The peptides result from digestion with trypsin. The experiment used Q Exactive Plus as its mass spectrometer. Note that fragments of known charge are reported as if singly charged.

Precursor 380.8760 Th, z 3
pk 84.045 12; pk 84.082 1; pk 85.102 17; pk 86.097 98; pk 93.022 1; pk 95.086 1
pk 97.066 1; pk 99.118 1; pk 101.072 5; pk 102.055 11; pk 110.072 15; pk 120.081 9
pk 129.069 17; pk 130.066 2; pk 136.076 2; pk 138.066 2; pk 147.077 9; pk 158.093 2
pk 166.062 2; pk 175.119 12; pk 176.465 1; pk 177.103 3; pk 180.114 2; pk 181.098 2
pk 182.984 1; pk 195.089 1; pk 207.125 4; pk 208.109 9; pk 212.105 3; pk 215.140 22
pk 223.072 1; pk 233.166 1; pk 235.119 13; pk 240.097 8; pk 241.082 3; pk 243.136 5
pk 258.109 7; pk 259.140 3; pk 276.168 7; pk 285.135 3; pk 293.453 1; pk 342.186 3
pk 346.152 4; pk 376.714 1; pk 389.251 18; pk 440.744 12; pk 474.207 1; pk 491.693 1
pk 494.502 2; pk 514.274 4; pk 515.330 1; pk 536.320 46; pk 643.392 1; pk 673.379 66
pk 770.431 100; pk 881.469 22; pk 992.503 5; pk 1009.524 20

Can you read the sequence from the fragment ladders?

From precursor m/z 380.8760 and charge 3+, the neutral mass comes to 1139.606 Da.

We read the y series from the C-terminus, starting from water plus a proton (19.018):
y1 175.119: +156.101 = R
y2 276.168: +101.049 = T
y3 389.251: +113.083 = L/I
y4 536.320: +147.069 = F
y5 673.379: +137.059 = H
y6 770.431: +97.052 = P
End of the y ladder to MH+: 370.18 = a stretch of undetermined residues

Reading, N- to C-terminus: (370.18 Da)PHFLTR (unresolved stretches are given as masses). Read L as L or I.

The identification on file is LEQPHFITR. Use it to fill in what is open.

- LEQ: calculated 370.185, observed 370.18
Peptide mass: 1139.609 Da (calculated).

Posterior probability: 0.99
Labelled peaks: 84.045: immonium E-H2O, 86.097: immonium L/I, 101.072: immonium Q, 102.055: immonium E, 110.072: immonium H, 120.081: immonium F, 158.093: y1-NH3, 175.119: y1, 207.125: internal-PH-CO, 215.140: a2, 235.119: internal-PH, 240.097: internal-EQ-H2O, 243.136: b2, 258.109: internal-EQ, 259.140: y2-NH3, 276.168: y2, 285.135: internal-HF, 376.714: y6-H2O^2, 389.251: y3, 440.744: y7-H2O^2, 514.274: y8^2, 536.320: y4, 673.379: y5, 770.431: y6, 881.469: y7-NH3, 1009.524: y8-H2O